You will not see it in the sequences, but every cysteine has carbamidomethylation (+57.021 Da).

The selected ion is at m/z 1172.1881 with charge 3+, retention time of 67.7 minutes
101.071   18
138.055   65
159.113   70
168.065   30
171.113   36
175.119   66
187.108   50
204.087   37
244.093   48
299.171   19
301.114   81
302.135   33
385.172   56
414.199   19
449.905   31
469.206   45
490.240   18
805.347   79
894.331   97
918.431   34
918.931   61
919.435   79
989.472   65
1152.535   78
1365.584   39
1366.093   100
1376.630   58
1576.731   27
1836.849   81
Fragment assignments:
immonium Q	101.071
a2	159.113
int. GL	171.113
y1	175.119
b2	187.108
int. DQ	244.093
int. QGL	299.171
int. DQG	301.114
b3	302.135
int. PTAD	385.172
int. DQGL	414.199
b5-18	469.206
y3	490.240
y6	805.347
y7	918.431
y15(2+)	918.931
y15(2+) iso1	919.435
y8	989.472
y9	1152.535
y23(2+)	1365.584
y23(2+) iso1	1366.093
y11	1376.630
y13	1576.731
y15	1836.849
Best hit: SVDQGLGQPTADSCFDPYTVSHYAIGEEWER, strong, 90%
Monoisotopic mass: 3513.5419 Da
Share of listed intensity explained: 83%
Backbone bonds with an ion: 12 of 30
Protein match: Fibronectin (FN1, Q28377)
Protein positions: 2284-2314
Taxon: Equus caballus
Residues whose order the peaks leave open: S1-V2, Q4-Q8, P9-D16, P17-Y18, T19-V20, S21-H22, G26-E28, W29-E30

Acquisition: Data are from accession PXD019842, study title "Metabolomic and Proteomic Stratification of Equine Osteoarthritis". The sample under study is from Equus caballus. Synovial fluid treated with hyaluronidase and filtered; native or ProteoMiner-depleted; trypsin (plus Lys-C for depleted) digestion; nanoLC Q Exactive, 60, 90 or 120 min gradients. Sample conditions: material: synovial fluid; extract: ProteoMiner depleted. Proteins were proteolysed with trypsin. The experiment used Q Exactive as its mass spectrometer.